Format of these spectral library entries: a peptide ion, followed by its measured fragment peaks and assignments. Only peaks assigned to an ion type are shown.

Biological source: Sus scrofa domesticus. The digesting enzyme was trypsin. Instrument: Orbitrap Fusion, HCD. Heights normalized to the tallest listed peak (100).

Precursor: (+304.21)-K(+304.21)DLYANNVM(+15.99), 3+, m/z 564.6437
136.076	19	immonium Y
166.053	66	y1
201.123	7	y2-CH4SO
229.093	4	int(NN)
265.122	11	y2
305.208	14	tag ion
369.256	15	b1²⁺
426.769	100	b2²⁺
483.311	44	b3²⁺
600.362	21	b5²⁺
657.385	35	b6²⁺
705.891	7	b7-NH3²⁺
706.398	7	b7-NH3²⁺ iso1
714.405	21	b7²⁺
714.904	22	b7²⁺ iso1
737.508	3	b1
852.533	6	b2
Chance of being right: 99%